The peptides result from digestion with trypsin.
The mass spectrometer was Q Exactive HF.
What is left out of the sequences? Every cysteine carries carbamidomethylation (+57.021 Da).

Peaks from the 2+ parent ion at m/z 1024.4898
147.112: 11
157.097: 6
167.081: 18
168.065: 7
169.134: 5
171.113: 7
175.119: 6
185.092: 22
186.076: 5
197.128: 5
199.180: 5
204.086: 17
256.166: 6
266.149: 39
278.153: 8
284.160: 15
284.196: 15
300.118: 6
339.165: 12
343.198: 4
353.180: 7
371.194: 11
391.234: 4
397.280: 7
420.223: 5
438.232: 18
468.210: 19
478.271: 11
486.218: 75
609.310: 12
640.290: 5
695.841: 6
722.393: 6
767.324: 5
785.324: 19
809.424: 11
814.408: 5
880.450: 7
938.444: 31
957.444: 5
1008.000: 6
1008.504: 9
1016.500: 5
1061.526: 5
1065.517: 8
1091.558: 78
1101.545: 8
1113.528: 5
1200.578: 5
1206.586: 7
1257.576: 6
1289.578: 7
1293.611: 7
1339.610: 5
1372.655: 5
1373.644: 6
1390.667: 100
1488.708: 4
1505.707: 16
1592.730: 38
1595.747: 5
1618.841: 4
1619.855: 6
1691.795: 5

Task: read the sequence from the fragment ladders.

The precursor sits at m/z 1024.4898 with charge 2+, so the neutral mass is 2046.965 Da.

In the y series, reading runs from the C-terminus and begins at water plus a proton (19.018):
y1 147.112: +128.094 = K
y2 278.153: +131.041 = M
y3 391.234: +113.081 = L/I
y4 478.271: +87.037 = S
y5 609.310: +131.039 = M
y6 722.393: +113.083 = L/I
y7 809.424: +87.031 = S
y ion 1091.558: +282.134 = unidentified residues
y ion 1206.586: +115.028 = D
y ion 1293.611: +87.025 = S
y ion 1390.667: +97.056 = P
y ion 1505.707: +115.040 = D
y ion 1592.730: +87.023 = S
y ion 1691.795: +99.065 = V
Between the last y ion and the whole peptide (MH+): 356.18 = unidentified residues

These steps get as far as <gap 356.18>VSDPSD<gap 282.134>SLMSLMK, leaving the gaps open. Any L could be I.

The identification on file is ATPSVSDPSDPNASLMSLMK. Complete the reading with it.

356.18: ATPS, 356.170 by calculation
282.134: PNA, 282.133 by calculation
Calculated mass 2046.960 Da; observed 2046.965 Da.

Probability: 0.99
Peaks accounted for:
147.112  y1
157.097  internal PS-CO
167.081  internal PS-H2O
185.092  internal PS
266.149  internal PSV-H2O
278.153  y2
284.160  internal PSV
300.118  internal SDP
339.165  b4-H2O
371.194  internal PSVS
391.234  y3
438.232  b5-H2O
478.271  y4
486.218  internal PSVSD
609.310  y5
640.290  b7-H2O
695.841  y13++
722.393  y6
809.424  y7
938.444  y18++
1091.558  y10
1206.586  y11
1293.611  y12
1372.655  y13-H2O
1373.644  y13-NH3
1390.667  y13
1505.707  y14
1592.730  y15
1691.795  y16